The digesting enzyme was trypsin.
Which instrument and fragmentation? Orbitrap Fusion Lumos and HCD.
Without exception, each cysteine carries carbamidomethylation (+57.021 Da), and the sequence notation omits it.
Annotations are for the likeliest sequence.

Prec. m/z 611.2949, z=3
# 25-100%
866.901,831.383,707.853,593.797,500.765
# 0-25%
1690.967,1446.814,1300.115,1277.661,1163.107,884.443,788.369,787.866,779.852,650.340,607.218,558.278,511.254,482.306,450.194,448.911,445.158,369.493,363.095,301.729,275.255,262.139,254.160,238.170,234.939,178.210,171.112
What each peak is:
y9++ 500.765
y10++ 558.278
y11++ 593.797
y12++ 650.340
y13++ 707.853
y14++ 787.866
y15++ 831.383
y16++ 866.901
b2 171.112
int SCD 363.095
y14++ iso1 788.369
Proposed sequence: VASCDLADANRAVENAR
Reliability: 99%
Modifications: only the fixed ones
Elemental formula: C72H122N26O28S
Monoisotopic mass: 1830.8643 Da
Precursor error: -0.8 ppm
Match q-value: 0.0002
Measured neutral mass: 1830.863 Da